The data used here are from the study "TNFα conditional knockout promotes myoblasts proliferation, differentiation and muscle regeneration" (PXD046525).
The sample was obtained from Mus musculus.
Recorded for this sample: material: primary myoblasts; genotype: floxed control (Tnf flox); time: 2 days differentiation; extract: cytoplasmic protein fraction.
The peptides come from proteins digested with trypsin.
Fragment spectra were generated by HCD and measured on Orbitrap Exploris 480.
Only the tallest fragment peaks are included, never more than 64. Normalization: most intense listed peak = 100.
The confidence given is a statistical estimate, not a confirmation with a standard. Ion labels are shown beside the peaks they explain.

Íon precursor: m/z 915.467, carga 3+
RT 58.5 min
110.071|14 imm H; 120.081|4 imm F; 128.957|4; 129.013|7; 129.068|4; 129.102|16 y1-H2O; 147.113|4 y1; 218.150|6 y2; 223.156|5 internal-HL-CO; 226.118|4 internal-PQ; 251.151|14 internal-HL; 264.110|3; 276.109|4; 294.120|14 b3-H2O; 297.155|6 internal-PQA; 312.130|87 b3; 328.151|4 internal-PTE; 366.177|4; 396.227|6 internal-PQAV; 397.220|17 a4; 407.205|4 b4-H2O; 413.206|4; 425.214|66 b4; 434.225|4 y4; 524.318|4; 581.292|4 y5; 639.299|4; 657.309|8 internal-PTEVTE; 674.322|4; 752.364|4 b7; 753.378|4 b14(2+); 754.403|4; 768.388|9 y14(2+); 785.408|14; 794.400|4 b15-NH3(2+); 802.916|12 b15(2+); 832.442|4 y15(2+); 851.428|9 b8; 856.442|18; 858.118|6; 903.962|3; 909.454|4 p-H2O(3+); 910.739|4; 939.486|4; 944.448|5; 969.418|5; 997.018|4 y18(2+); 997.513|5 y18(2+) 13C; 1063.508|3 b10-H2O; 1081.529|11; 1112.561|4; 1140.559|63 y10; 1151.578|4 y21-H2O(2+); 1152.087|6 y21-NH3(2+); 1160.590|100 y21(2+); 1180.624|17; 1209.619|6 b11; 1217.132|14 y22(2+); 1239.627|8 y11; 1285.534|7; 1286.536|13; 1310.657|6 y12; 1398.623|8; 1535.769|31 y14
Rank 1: SSHLPTEVTEKPQAVPVSFEFSEAK, probability 99%
Chemical formula: C123H190N30O41; Theoretical neutral mass: 2743.3705 Da; Matched intensity: 78%; Bonds covered: 13 of 24; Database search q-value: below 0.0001; Protein: Microtubule-associated protein 1B (Map1b, P14873); Residues the ladder does not order: S1-H3, P5-E7, T9-E10, P12-Q13, P16-E20, S22-E23